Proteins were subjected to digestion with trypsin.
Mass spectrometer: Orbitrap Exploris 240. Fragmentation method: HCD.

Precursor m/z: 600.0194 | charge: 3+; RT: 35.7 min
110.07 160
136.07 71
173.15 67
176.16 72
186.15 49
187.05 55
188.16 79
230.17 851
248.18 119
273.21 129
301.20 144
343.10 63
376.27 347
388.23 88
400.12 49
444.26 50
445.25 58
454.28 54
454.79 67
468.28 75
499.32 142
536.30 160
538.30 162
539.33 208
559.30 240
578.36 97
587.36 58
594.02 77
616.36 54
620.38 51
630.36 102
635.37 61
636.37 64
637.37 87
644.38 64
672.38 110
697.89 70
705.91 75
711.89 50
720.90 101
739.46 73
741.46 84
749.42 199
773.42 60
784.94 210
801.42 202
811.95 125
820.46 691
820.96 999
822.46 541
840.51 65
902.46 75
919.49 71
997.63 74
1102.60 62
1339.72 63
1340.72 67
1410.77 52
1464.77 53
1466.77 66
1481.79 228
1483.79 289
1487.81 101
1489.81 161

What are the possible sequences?
[TMT6plex]-ASGNLETK[TMT6plex]YK[TMT6plex] [99%]

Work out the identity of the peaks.
immonium Y (136.07) | whole tag (230.17) | a1 (273.21) | b1 (301.20) | y1 (376.27) | b2 (388.23) | b3 (445.25) | y4²⁺ (499.32) | y2 (539.33) | b4 (559.30) | parent-H2O³⁺ (594.02) | y6²⁺ (620.38) | b8²⁺ (630.36) | a5 (644.38) | b5 (672.38) | y8²⁺ (705.91) | b9²⁺ (711.89) | y9²⁺ (749.42) | a6 (773.42) | b6 (801.42) | b7 (902.46) | y4 (997.63)

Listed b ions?
b1, b2, b3, b4, b5, b6, b7, b8 and b9.